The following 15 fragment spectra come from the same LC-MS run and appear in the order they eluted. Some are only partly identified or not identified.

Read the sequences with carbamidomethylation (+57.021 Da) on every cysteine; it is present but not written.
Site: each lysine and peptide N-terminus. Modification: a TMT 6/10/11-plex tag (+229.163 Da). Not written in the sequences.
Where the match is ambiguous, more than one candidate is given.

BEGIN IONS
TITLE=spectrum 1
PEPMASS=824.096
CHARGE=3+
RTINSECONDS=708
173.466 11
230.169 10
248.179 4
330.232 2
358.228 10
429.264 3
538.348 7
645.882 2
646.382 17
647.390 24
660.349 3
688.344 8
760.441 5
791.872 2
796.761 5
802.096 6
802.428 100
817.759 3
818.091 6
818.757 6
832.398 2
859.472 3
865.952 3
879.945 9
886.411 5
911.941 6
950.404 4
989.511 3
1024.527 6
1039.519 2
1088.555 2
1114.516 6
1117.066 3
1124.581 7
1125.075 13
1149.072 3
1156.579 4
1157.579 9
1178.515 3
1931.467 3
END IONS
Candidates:
1. QAGSDM(ox)DIDSEAKPSSK with an M+1 precursor (90%)
Mods: oxidation on M6
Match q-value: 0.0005
Fragment ions: y4 at 647.390; y6^2+ at 538.348; y8^2+ at 646.382; y10^2+ at 760.441; b1 at 358.228; b2 at 429.264; b5 at 688.344; b7 at 950.404; b9 at 1178.515; b13^2+ at 911.941; b7-64 at 886.411; b9-64 at 1114.516; a1 at 330.232; a5 at 660.349; precursor-64^3+ at 802.428; precursor-18^3+ at 817.759; precursor-17^3+ at 818.091; cleaved tag at 230.169

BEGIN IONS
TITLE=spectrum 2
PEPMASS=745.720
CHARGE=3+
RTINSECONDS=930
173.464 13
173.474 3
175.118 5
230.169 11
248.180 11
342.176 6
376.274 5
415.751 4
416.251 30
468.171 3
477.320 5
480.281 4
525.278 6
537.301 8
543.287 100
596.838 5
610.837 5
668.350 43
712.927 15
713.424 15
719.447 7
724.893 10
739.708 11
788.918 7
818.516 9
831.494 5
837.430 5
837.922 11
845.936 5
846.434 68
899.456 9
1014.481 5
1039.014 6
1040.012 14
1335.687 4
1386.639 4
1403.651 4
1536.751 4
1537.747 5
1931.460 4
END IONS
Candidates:
1. KEDQNFDLQDPSPSR with an M+1 precursor (99%)
Mods: only the fixed ones
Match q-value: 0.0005
Fragment ions: y1 at 175.118; y5 at 543.287; y8 at 899.456; y9 at 1014.481; y12 at 1403.651; b3 at 831.494; b3^2+ at 416.251; b4^2+ at 480.281; b5^2+ at 537.301; b6^2+ at 610.837; b7 at 1335.687; b7^2+ at 668.350; b8^2+ at 724.893; b9^2+ at 788.918; b10^2+ at 846.434; y3-17 at 342.176; y5-18 at 525.278; b10-18^2+ at 837.430; b10-17^2+ at 837.922; precursor-17^3+ at 739.708; cleaved tag at 230.169

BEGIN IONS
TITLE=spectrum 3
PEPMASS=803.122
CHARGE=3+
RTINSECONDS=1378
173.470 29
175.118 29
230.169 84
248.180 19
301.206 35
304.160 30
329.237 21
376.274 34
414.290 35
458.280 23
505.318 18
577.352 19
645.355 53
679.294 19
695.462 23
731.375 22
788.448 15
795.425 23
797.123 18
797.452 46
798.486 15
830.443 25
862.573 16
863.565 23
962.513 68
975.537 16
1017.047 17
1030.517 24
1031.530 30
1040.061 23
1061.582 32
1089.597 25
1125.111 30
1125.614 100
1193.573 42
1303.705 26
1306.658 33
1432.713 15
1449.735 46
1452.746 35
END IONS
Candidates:
1. VQ(deam)SGEVTATAEEIKEK (99%)
Mods: deamidation on Q2
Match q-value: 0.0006
Fragment ions: y1 at 376.274; y2 at 505.318; y3 at 862.573; y14^2+ at 975.537; y15^2+ at 1040.061; b1 at 329.237; b2 at 458.280; b5 at 731.375; b6 at 830.443; precursor-18^3+ at 797.123; precursor-17^3+ at 797.452; cleaved tag at 230.169

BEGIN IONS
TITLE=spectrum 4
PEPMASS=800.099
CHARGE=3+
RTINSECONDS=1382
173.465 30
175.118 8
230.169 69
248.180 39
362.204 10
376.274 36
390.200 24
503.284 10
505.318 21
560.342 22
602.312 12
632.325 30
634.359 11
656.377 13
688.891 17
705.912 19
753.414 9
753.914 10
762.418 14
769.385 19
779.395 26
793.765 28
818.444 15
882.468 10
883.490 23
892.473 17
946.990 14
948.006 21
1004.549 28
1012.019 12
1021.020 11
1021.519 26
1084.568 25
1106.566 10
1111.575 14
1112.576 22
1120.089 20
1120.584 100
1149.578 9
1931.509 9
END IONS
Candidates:
1. CLEFIEQEKQEEK with an M+1 precursor (99%)
Mods: only the fixed ones
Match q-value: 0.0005
Fragment ions: y1 at 376.274; y2 at 505.318; y3 at 634.359; y4 at 762.418; y5^2+ at 560.342; y7^2+ at 688.891; y8^2+ at 753.414; y10^2+ at 883.490; y11^2+ at 948.006; y12^2+ at 1004.549; b1 at 390.200; b2 at 503.284; b3 at 632.325; b4 at 779.395; b5 at 892.473; b6 at 1021.519; b7 at 1149.578; b9^2+ at 818.444; b10^2+ at 882.468; b11^2+ at 946.990; a1 at 362.204; precursor-18^3+ at 793.765; cleaved tag at 230.169; y8^2+ M+1 at 753.914

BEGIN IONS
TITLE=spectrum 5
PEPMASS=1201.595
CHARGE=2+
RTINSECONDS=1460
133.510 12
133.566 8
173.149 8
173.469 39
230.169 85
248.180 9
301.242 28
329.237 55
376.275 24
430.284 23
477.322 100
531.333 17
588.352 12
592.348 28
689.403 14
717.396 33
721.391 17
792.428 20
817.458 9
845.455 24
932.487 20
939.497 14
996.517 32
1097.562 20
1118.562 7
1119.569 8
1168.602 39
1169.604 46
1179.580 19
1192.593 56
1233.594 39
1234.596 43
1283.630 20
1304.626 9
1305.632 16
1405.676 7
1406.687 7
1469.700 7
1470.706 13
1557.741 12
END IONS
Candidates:
1. VTTGEQSWDATGFAEDTK with an M+1 precursor (99%)
Mods: only the fixed ones
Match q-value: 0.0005
Fragment ions: y1 at 376.275; y2 at 477.322; y3 at 592.348; y4 at 721.391; y5 at 792.428; y6 at 939.497; y7 at 996.517; y8 at 1097.562; y9 at 1168.602; y10 at 1283.630; y11 at 1469.700; b1 at 329.237; b2 at 430.284; b3 at 531.333; b4 at 588.352; b5 at 717.396; b6 at 845.455; b7 at 932.487; b8 at 1118.562; b9 at 1233.594; b10 at 1304.626; b11 at 1405.676; a1 at 301.242; a5 at 689.403; a6 at 817.458; precursor-17^2+ at 1192.593; cleaved tag at 230.169; b8 M+1 at 1119.569; y9 M+1 at 1169.604; b9 M+1 at 1234.596; b10 M+1 at 1305.632; b11 M+1 at 1406.687; y11 M+1 at 1470.706

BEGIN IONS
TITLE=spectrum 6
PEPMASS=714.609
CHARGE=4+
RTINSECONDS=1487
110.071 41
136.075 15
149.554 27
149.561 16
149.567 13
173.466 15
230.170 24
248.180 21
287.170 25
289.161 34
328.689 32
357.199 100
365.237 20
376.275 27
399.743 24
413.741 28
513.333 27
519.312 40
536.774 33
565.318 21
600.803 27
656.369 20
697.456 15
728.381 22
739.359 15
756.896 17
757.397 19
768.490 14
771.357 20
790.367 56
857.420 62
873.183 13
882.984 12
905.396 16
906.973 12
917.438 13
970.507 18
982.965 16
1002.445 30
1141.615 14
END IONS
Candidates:
1. YTAYELN(deam)QESDGDEIQAALHK with an M+1 precursor (45%)
2. YTAYELNQESDGDEIQAALHK with an M+2 precursor (15%)
3. YTAYELNQ(deam)ESDGDEIQAALHK with an M+1 precursor (15%)
4. YTAYELNQESDGDEIQ(deam)AALHK with an M+1 precursor (10%)
The extra dalton could be deamidation or an isotope peak.
Fragment ions for the first candidate: y1 at 376.275; y2 at 513.333; y4 at 697.456; y5 at 768.490; y12^2+ at 756.896; b3 at 565.318; b4 at 728.381; b5 at 857.420; b6 at 970.507; a1 at 365.237; H immonium at 110.071; Y immonium at 136.075; cleaved tag at 230.170; y12^2+ M+1 at 757.397

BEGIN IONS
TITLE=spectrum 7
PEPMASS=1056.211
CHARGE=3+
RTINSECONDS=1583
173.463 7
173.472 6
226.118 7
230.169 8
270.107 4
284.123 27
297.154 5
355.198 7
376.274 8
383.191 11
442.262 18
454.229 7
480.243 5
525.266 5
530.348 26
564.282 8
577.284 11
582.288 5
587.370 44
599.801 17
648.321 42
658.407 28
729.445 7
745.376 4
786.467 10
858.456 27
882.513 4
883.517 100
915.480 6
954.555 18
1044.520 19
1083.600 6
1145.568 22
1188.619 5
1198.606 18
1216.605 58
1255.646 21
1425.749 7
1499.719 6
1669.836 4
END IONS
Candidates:
1. DTMAPIGETAPADVAAGLGDEAPGAAGPGK with an M+1 precursor (99%)
Mods: only the fixed ones
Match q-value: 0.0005
Fragment ions: y1 at 376.274; y3 at 530.348; y4 at 587.370; y5 at 658.407; y6 at 729.445; y7 at 786.467; y8 at 883.517; y8^2+ at 442.262; y9 at 954.555; y10 at 1083.600; y12 at 1255.646; y14 at 1425.749; b3 at 577.284; b4 at 648.321; b5 at 745.376; b6 at 858.456; b7 at 915.480; b8 at 1044.520; b9 at 1145.568; b10 at 1216.605; b13 at 1499.719; b15 at 1669.836; internal APG at 226.118; internal PAD at 284.123; internal APGA at 297.154; internal PADV at 383.191; internal PADVA at 454.229; internal PADVAA at 525.266; cleaved tag at 230.169

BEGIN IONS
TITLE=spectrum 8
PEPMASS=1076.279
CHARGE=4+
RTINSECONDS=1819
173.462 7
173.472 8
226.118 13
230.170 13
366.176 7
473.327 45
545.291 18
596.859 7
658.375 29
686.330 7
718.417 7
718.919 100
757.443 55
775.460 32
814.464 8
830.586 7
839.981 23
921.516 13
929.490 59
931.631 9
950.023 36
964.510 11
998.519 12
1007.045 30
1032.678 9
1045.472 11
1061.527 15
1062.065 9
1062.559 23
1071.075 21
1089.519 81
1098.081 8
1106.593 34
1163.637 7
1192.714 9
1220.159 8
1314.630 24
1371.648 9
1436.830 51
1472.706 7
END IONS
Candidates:
1. WELVGDCPQGTECTNLAQNGYELPFCTTKPK with an M+1 precursor (45%)
2. WELVGDCPQGTECTN(deam)LAQNGYELPFCTTKPK (35%)
3. WELVGDCPQGTECTNLAQN(deam)GYELPFCTTKPK (5%)
The extra dalton could be deamidation or an isotope peak.
Fragment ions for the first candidate: y2 at 473.327; y3 at 830.586; y4 at 931.631; y5 at 1032.678; y6 at 1192.714; y6^2+ at 596.859; y8 at 1436.830; y8^2+ at 718.919; y9^2+ at 775.460; y10^2+ at 839.981; y11^2+ at 921.516; y12^2+ at 950.023; y13^2+ at 1007.045; y14^2+ at 1071.075; y15^2+ at 1106.593; y17^2+ at 1220.159; b2 at 545.291; b3 at 658.375; b4 at 757.443; b5 at 814.464; b6 at 929.490; b7 at 1089.519; b9 at 1314.630; b10 at 1371.648; b11 at 1472.706; y14-18^2+ at 1062.065; y14-17^2+ at 1062.559; y15-17^2+ at 1098.081; a7 at 1061.527; internal PQ at 226.118; internal PFCTTK at 964.510; cleaved tag at 230.170

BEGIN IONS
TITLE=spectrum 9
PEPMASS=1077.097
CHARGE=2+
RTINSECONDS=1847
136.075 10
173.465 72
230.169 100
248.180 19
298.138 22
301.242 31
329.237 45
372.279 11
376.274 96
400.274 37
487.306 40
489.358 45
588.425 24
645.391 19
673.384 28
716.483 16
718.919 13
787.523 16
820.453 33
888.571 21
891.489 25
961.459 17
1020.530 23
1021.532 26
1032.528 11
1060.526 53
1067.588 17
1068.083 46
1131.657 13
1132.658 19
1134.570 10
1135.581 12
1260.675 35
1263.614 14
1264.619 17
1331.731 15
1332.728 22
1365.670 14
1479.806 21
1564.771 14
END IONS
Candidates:
1. VASWFAENETAQVIK with an M+2 precursor (99%)
Mods: only the fixed ones
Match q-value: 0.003
Fragment ions: y1 at 376.274; y2 at 489.358; y3 at 588.425; y4 at 716.483; y5 at 787.523; y6 at 888.571; y8 at 1131.657; y10 at 1331.731; b1 at 329.237; b2 at 400.274; b3 at 487.306; b4 at 673.384; b5 at 820.453; b6 at 891.489; b7 at 1020.530; b8 at 1134.570; b9 at 1263.614; a1 at 301.242; a2 at 372.279; a4 at 645.391; precursor-17^2+ at 1067.588; cleaved tag at 230.169; b7 M+1 at 1021.532; precursor-17^2+ M+1 at 1068.083; y8 M+1 at 1132.658; b8 M+1 at 1135.581; b9 M+1 at 1264.619; y10 M+1 at 1332.728

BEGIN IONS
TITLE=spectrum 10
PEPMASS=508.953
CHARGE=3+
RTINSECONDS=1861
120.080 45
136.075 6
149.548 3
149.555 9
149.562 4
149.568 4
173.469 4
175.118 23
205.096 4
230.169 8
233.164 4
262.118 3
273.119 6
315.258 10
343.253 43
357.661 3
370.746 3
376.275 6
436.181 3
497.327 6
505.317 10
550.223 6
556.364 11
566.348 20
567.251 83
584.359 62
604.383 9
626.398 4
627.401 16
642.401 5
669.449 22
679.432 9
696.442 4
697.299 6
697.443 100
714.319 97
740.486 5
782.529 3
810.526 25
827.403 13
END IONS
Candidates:
1. IPGSLIFGGYDR with an M+1 precursor (99%)
Mods: only the fixed ones
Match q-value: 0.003
Fragment ions: y1 at 175.118; y5 at 567.251; y6 at 714.319; y6^2+ at 357.661; y7 at 827.403; b1 at 343.253; b3 at 497.327; b4 at 584.359; b5 at 697.443; b6 at 810.526; y2-17 at 273.119; y3-17 at 436.181; y5-17 at 550.223; y6-17 at 697.299; b4-18 at 566.348; b5-18 at 679.432; a1 at 315.258; a4 at 556.364; a5 at 669.449; a6 at 782.529; internal FG at 205.096; internal FGG at 262.118; F immonium at 120.080; Y immonium at 136.075; cleaved tag at 230.169

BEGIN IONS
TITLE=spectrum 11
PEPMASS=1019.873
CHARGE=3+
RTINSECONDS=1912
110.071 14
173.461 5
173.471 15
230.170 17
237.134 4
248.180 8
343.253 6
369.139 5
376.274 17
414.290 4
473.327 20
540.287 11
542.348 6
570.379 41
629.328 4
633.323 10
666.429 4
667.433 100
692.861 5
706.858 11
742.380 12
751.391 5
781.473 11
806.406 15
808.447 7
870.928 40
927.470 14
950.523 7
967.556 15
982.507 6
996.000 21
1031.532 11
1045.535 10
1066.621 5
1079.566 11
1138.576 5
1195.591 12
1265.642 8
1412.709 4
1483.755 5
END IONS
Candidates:
1. IAQHEAAEWFAQEIHVWNPPPK with an M+1 precursor (99%)
Mods: only the fixed ones
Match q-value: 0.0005
Fragment ions: y1 at 376.274; y2 at 473.327; y3 at 570.379; y4 at 667.433; y5 at 781.473; y6 at 967.556; y7 at 1066.621; b1 at 343.253; b2 at 414.290; b3 at 542.348; b5 at 808.447; b7 at 950.523; b8 at 1079.566; b8^2+ at 540.287; b9 at 1265.642; b9^2+ at 633.323; b10 at 1412.709; b10^2+ at 706.858; b11 at 1483.755; b11^2+ at 742.380; b12^2+ at 806.406; b13^2+ at 870.928; b14^2+ at 927.470; b15^2+ at 996.000; b16^2+ at 1045.535; b17^2+ at 1138.576; b18^2+ at 1195.591; internal HV at 237.134; H immonium at 110.071; cleaved tag at 230.170

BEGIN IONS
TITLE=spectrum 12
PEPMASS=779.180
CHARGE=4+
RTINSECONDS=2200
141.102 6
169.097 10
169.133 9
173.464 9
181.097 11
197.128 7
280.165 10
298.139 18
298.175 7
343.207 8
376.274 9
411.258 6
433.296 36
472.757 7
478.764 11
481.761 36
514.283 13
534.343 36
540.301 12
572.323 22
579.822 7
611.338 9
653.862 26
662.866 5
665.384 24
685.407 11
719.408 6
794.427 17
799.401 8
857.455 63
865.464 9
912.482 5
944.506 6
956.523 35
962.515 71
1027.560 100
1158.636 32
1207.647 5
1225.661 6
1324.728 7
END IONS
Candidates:
1. EGGVLGDVAPTVLEAM(ox)GLPVPAEMTGK with an M+1 precursor (90%)
Mods: oxidation on M16
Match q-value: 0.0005
Fragment ions: y1 at 376.274; y2 at 433.296; y3 at 534.343; y4 at 665.384; y5 at 794.427; y6 at 865.464; y7 at 962.515; y7^2+ at 481.761; y9 at 1158.636; y9^2+ at 579.822; y16^2+ at 944.506; b4 at 572.323; b5 at 685.407; b7 at 857.455; b8 at 956.523; b9 at 1027.560; b11 at 1225.661; b12 at 1324.728; y7-18^2+ at 472.757; b11-18 at 1207.647; internal AP-28 at 141.102; internal AP at 169.097; internal PV-28 at 169.133; internal PV at 197.128; internal PTV-18 at 280.165; internal PAE at 298.139; internal PTV at 298.175; internal PTVL at 411.258; internal PTVLE at 540.301; internal PTVLEA at 611.338

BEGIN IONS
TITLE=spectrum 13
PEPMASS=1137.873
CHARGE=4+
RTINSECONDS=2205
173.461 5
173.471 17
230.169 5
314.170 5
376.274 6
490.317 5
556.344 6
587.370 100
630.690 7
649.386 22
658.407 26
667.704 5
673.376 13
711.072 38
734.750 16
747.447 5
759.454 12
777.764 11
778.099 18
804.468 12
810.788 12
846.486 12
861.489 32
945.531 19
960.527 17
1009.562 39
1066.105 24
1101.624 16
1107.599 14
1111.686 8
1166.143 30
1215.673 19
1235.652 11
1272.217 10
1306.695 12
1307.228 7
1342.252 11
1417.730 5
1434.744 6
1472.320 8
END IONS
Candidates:
1. LAPQKDWPVNNPAQLAEVLSALEAVQAQFNSTAPGGK with an M+1 precursor (98%)
Mods: only the fixed ones
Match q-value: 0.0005
Fragment ions: y1 at 376.274; y3 at 490.317; y4 at 587.370; y5 at 658.407; y6 at 759.454; y7 at 846.486; y8 at 960.527; y9 at 1107.599; y10 at 1235.652; y11 at 1306.695; y12 at 1434.744; b6 at 1111.686; b6^2+ at 556.344; b7^2+ at 649.386; b9^2+ at 747.447; b10^2+ at 804.468; b11^2+ at 861.489; b13^2+ at 945.531; b14^2+ at 1009.562; b15^2+ at 1066.105; b16^2+ at 1101.624; b17^2+ at 1166.143; b18^2+ at 1215.673; b19^2+ at 1272.217; b23^2+ at 1472.320; y12-17 at 1417.730; b20-17^2+ at 1307.228; b21-18^2+ at 1342.252; internal LAE at 314.170; cleaved tag at 230.169

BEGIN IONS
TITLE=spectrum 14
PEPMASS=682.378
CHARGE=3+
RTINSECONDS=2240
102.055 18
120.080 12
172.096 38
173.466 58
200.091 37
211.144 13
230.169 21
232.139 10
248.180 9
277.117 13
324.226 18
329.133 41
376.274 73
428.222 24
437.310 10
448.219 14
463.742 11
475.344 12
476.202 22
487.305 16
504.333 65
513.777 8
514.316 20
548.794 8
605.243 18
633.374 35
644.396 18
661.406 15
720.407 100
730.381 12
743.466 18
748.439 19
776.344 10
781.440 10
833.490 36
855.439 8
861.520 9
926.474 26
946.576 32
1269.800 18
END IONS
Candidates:
1. VPFAVVGANTEVVNADGR with an M+1 precursor (40%)
Fragment ions: y2 at 232.139; y7 at 730.381; b4 at 644.396; b5 at 743.466; E immonium at 102.055; F immonium at 120.080; cleaved tag at 230.169

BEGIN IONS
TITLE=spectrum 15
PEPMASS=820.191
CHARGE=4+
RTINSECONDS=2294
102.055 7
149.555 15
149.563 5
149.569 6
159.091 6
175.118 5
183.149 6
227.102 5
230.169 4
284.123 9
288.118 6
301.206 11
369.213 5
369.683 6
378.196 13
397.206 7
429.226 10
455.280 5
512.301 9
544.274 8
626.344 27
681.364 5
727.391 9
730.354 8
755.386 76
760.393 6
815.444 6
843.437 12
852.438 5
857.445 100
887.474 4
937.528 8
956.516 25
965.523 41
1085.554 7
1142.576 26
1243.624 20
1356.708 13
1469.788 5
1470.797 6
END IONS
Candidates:
1. APGGNEPLPEGLFWLLLTGEVPTEQQVR with an M+1 precursor (99%)
Mods: only the fixed ones
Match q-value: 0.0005
Fragment ions: y1 at 175.118; y6 at 760.393; y7 at 857.445; y7^2+ at 429.226; y8 at 956.516; y9 at 1085.554; y10 at 1142.576; y11 at 1243.624; y12 at 1356.708; y13 at 1469.788; b1 at 301.206; b3 at 455.280; b4 at 512.301; b5 at 626.344; b6 at 755.386; b7 at 852.438; b8 at 965.523; a6 at 727.391; a8 at 937.528; precursor-18^4+ at 815.444; internal EP at 227.102; internal PEG at 284.123; internal TGE at 288.118; internal LPEG at 397.206; internal PEGLF at 544.274; internal PEGLFW at 730.354; E immonium at 102.055; W immonium at 159.091; cleaved tag at 230.169; y13 M+1 at 1470.797

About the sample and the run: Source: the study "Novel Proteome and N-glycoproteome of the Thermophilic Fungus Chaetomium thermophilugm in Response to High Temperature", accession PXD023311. The biological source of the sample is Thermochaetoides thermophila. Conditions of this sample: strain: CGMCC 3.17990; material: mycelium; medium: CCM medium; time: 3 days growth; temperature: 30, 50 and 55 °C mixed in one TMT set; fraction: 7. Digested with trypsin. Peptides were fragmented with HCD and the spectra were recorded on Q Exactive Plus.